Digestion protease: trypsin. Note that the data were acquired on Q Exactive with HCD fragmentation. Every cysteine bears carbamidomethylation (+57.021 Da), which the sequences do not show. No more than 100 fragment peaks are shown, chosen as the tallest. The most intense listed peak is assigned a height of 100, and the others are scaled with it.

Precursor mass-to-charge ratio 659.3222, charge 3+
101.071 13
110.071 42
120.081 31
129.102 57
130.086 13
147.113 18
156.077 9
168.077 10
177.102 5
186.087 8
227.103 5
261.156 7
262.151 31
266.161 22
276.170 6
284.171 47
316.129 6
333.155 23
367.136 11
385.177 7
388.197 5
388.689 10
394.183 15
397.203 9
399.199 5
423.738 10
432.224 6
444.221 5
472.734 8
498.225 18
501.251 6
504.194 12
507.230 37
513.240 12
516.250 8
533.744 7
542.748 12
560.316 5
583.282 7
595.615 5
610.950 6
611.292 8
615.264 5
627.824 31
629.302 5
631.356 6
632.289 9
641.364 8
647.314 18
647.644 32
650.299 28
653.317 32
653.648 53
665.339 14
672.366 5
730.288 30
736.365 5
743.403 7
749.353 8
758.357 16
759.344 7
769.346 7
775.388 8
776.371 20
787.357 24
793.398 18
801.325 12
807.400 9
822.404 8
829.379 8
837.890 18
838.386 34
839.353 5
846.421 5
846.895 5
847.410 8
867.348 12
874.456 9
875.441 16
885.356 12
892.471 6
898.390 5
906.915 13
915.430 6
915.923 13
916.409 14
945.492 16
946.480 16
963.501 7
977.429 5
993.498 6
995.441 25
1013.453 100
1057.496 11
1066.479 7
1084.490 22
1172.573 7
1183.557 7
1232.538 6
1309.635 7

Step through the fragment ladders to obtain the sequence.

Precursor record: m/z 659.3222 | charge 3+ | neutral mass 1974.945 Da.

y ladder, read from the C-terminal end, beginning with water plus a proton (19.018):
y1 147.113: +128.095 = K
y2 284.171: +137.058 = H
y3 399.199: +115.028 = D
y4 513.240: +114.041 = N
y5 650.299: +137.059 = H
y6 787.357: +137.058 = H
y7 916.409: +129.052 = E
y8 1013.453: +97.044 = P
y9 1084.490: +71.037 = A
y10 1183.557: +99.067 = V
Last y -> MH+ (whole peptide): 792.40 = a gap (residues unknown)

The b-ion series, read from the N-terminus, with a start of 1.007 (one proton):
b2 186.087: +185.080 = a mass that would fit A + N, or G + Q
b3 333.155: +147.068 = F
b ion 665.339: +332.184 = a gap (residues unknown)
b ion 793.398: +128.059 = Q
b ion 892.471: +99.073 = V
b ion 963.501: +71.030 = A

What the steps support is (185.080 Da)F(332.184 Da)QVAPEHHNDHK; they leave the rest open.

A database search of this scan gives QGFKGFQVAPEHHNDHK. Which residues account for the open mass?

Gap 185.080 -> QG (185.080)
Gap 332.184 -> KGF (332.185)
Calculated mass 1974.945 Da; observed 1974.945 Da.

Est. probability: 0.99
What each peak is: a1 = 101.071, imm H = 110.071, imm F = 120.081, y1-H2O = 129.102, y1-NH3 = 130.086, y1 = 147.113, b2-H2O = 168.077, b2 = 186.087, internal-PE = 227.103, y2-H2O = 266.161, internal-FK = 276.170, y2 = 284.171, b3-NH3 = 316.129, b3 = 333.155, internal-HND = 367.136, y6-H2O++ = 385.177, b7-H2O++ = 388.197, b7-NH3++ = 388.689, y6++ = 394.183, b7++ = 397.203, y3 = 399.199, internal-GFQV = 432.224, b4-NH3 = 444.221, y8-H2O++ = 498.225, internal-HHND = 504.194, y8++ = 507.230, y4 = 513.240, y9-H2O++ = 533.744, y9++ = 542.748, y10-H2O++ = 583.282, internal-PEHHN = 615.264, y5-H2O = 632.289, y5 = 650.299, parent-H2O+++ = 653.317, parent-NH3+++ = 653.648, b6 = 665.339, internal-PEHHND = 730.288, y13-H2O++ = 749.353, y13++ = 758.357, y6-H2O = 769.346, b7-H2O = 775.388, b7-NH3 = 776.371, y6 = 787.357, b7 = 793.398, y14++ = 822.404, b15-H2O++ = 837.890, b15-NH3++ = 838.386, b15++ = 846.895, b8-H2O = 874.456, b8-NH3 = 875.441, b8 = 892.471, y7-H2O = 898.390, b16-NH3++ = 906.915, b16++ = 915.430, y7 = 916.409, b9-H2O = 945.492, b9-NH3 = 946.480, b9 = 963.501, y8-H2O = 995.441, y8 = 1013.453, y9-H2O = 1066.479, y9 = 1084.490, b11-NH3 = 1172.573, y10 = 1183.557, b12-NH3 = 1309.635